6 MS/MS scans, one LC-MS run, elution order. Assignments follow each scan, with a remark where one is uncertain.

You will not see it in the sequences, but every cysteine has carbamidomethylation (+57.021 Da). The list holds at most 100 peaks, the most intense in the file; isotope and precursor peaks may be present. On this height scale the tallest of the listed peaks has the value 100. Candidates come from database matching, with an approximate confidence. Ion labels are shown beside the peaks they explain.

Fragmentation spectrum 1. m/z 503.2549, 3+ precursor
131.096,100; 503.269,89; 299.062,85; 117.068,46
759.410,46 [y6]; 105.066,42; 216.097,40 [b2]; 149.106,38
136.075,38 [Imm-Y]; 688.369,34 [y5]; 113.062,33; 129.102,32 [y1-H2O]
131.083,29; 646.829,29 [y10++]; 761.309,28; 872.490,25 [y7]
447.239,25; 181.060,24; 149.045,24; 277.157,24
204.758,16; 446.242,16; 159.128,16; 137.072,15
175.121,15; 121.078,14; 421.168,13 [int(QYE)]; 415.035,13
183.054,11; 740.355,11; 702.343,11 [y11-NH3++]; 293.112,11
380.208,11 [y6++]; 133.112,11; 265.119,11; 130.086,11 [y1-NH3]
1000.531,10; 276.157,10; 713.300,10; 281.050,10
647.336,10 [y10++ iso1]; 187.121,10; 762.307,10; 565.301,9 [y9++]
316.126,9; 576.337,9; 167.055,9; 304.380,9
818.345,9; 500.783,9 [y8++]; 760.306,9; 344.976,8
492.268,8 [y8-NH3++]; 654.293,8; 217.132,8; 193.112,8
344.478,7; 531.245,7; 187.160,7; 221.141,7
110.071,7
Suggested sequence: SQYEQLAE(me)QNRK, probability 50%; or SQYEQLAEQNR(me)K, probability 40%
Positional isomers that this scan does not fully resolve.
Protein: Keratin, type I cytoskeletal 10 (KRT10, P13645)
Organism: Homo sapiens

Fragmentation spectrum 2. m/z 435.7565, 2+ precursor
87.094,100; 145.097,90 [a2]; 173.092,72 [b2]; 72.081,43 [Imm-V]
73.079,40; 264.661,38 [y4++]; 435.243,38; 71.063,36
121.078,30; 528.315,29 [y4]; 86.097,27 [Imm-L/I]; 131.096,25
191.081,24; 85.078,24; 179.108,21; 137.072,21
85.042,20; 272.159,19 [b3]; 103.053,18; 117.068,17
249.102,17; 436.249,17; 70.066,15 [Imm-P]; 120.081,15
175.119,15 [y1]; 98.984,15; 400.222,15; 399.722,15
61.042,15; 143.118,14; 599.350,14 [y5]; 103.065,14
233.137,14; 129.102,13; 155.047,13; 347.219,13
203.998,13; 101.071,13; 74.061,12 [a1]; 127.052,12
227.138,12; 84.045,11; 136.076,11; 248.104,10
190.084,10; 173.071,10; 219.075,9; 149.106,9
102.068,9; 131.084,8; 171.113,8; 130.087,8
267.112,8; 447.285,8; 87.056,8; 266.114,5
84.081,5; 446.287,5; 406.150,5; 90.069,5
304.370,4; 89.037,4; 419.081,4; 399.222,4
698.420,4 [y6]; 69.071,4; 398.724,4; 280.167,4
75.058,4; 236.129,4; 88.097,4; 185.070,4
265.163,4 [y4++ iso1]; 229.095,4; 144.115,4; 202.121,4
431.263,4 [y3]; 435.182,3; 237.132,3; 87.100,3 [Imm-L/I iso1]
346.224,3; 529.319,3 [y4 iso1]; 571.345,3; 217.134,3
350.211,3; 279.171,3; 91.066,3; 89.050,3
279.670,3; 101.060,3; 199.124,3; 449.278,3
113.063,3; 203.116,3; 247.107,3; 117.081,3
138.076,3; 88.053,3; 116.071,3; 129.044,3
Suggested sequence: TAVAPIE(me)R, probability 85%
Mods: methylation on E7
Chemical formula: C38H67N11O12
Matched intensity: 30%

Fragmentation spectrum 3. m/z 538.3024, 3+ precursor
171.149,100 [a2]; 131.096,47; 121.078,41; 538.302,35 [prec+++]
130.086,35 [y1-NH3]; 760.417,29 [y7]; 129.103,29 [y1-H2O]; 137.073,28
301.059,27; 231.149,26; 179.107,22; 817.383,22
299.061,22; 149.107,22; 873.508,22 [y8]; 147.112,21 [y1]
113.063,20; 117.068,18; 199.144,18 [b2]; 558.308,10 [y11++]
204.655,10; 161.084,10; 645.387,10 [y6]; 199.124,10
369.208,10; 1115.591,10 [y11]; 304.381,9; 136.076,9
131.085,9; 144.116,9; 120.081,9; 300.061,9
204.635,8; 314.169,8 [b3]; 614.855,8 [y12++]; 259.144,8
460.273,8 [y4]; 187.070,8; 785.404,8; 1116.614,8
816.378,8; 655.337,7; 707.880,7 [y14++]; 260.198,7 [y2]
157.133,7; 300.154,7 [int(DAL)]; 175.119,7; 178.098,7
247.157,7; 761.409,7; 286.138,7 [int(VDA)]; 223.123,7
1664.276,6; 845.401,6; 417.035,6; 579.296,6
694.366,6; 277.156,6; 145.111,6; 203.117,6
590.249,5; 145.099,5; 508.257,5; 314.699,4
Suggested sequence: VVDALGNAIDGKGE(me)IK, probability 85%
Mods: methylation on E14
Chemical formula: C70H121N19O24
Matched intensity: 40%
Protein: ATP synthase subunit alpha (1274812, Q7PHI8)
Organism: Anopheles gambiae

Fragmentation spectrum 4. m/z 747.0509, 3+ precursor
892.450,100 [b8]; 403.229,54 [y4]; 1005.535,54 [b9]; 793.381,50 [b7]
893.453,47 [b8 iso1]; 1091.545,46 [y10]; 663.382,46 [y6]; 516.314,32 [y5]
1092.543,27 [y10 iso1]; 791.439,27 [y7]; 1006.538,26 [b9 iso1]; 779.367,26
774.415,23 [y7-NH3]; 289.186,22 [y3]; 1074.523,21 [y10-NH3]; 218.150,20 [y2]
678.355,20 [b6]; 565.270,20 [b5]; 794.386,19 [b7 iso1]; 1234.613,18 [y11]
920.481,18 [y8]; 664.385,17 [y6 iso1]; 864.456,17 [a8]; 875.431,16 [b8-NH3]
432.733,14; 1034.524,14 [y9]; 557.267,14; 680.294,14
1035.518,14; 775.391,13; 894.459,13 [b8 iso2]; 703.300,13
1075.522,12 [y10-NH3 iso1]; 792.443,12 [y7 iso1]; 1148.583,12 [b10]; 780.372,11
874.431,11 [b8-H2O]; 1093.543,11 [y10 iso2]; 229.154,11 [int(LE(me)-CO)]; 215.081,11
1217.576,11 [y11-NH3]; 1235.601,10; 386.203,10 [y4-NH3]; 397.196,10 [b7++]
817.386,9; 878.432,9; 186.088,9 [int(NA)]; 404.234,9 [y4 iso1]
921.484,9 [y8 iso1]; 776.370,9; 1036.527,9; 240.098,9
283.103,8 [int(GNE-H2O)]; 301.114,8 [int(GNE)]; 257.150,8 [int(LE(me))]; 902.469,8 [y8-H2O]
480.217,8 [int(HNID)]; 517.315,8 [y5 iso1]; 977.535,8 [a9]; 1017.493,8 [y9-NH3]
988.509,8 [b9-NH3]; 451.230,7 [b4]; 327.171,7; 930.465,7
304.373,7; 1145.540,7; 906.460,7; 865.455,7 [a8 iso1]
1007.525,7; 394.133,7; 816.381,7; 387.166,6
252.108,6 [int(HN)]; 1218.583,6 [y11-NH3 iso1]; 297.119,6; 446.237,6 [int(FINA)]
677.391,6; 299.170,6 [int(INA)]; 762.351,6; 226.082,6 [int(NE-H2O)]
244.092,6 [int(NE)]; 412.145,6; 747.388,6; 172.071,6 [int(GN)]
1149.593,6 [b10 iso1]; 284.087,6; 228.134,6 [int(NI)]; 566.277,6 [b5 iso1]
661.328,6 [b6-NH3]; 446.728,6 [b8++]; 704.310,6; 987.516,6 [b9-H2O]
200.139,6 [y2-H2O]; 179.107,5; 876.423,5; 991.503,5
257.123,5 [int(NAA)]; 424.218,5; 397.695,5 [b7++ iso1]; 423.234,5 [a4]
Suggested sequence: LGE(me)HNIDVLE(me)GNEQFINAAK, probability 85%
Mods: methylation on E3 and methylation on E10
Chemical formula: C98H155N27O33
Matched intensity: 78%
Protein: Trypsin (P00761)
Organism: Sus scrofa

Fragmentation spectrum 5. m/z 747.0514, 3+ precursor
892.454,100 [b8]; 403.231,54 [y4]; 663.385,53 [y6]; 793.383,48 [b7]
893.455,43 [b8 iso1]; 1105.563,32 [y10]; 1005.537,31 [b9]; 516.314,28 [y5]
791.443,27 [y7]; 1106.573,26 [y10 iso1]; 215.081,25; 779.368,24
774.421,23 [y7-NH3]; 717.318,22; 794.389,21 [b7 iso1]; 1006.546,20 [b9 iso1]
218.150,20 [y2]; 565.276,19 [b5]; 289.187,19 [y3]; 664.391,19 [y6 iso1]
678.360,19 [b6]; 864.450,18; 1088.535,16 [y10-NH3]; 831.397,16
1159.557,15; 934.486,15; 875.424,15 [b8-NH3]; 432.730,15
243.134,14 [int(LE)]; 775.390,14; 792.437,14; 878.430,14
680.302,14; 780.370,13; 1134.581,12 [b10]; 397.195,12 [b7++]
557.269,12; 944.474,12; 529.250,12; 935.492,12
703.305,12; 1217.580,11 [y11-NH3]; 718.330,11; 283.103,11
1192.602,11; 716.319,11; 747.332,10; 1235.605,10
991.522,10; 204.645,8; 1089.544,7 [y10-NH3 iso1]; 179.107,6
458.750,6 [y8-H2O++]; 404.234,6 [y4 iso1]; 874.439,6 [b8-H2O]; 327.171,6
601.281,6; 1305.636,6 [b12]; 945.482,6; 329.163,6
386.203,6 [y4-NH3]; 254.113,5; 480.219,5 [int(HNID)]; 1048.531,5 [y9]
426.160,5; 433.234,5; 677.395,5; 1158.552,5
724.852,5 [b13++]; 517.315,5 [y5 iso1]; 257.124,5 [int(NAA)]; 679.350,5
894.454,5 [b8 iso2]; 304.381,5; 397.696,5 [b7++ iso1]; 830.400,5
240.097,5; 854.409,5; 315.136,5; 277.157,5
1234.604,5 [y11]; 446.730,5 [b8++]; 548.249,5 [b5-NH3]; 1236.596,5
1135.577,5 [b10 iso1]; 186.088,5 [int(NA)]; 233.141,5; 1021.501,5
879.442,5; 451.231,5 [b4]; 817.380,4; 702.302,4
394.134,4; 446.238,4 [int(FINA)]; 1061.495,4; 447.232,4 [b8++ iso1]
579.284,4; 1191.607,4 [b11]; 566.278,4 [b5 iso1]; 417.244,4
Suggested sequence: LGE(me)HNIDVLEGNE(me)QFINAAK, probability 85%
Mods: methylation on E3 and methylation on E13
Chemical formula: C98H155N27O33
Matched intensity: 62%
Protein: Trypsin (P00761)
Organism: Sus scrofa

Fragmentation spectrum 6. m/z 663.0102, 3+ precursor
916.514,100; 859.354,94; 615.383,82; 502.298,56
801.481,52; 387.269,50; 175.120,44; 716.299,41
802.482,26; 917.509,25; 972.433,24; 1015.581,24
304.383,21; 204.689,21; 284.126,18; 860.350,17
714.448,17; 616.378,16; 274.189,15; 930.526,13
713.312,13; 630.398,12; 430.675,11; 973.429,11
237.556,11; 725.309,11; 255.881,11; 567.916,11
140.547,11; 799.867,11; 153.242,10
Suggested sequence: not identified

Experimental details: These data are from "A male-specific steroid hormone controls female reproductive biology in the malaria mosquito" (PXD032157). The material is from Anopheles gambiae str. PEST. Digestion protease: trypsin. Mass spectrometer Q Exactive HF, fragmentation HCD.